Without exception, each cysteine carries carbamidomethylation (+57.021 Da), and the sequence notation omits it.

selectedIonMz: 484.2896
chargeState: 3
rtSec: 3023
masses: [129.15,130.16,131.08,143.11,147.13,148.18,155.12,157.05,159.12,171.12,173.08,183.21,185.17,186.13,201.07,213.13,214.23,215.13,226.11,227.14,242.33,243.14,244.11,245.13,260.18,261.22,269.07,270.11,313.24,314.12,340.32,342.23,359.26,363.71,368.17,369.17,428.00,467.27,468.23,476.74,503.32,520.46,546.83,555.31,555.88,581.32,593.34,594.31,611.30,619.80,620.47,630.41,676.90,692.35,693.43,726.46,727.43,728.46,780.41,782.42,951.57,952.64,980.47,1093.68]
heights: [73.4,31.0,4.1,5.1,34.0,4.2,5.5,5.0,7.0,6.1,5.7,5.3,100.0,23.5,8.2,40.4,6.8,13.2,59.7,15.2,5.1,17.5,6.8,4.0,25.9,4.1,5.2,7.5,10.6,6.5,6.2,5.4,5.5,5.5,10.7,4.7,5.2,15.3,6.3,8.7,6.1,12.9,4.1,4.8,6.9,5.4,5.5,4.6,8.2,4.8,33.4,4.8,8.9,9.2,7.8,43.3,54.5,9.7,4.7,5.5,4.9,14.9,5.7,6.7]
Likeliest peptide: VLEASPKPGGGVVLK
Probability correct: 0.99
PTMs: none
Calculated mass: 1449.8555 Da
Mass error: -5.9 ppm
Intensity explained: 41%
Protein match: Dihydrolipoyl dehydrogenase (AB1Y20_007235, A0AB34ITY1)
Protein positions: 277-291
Species: Prymnesium parvum
Observed mass: 1449.847 Da
Stretches of unproven order: V1-L2, E3-S5, P8-V12
Peak assignments: y1 (147.13) | y2 (260.18) | y3 (359.26) | y8 (726.46) | y9^2+ (428.00) | y10 (951.57) | y10^2+ (476.74) | y13^2+ (619.80) | b2 (213.13) | y1-H2O (129.15) | y2-NH3 (243.14) | a2 (185.17) | y13-NH3^2+ or y13-H2O^2+ (611.30)

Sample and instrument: In terms of species, the sample is from Prymnesium parvum. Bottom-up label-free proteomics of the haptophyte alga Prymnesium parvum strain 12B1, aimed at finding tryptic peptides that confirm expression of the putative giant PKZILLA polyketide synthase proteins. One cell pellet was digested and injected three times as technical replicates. Sample details: strain: 12B1; material: lyophilized cell pellet; extract: tryptic peptides (urea/SDS lysate). Proteolytic enzyme: trypsin. Fragmentation by HCD; spectra measured on Orbitrap Fusion. The fragment scans are low resolution (about ±0.5 m/z).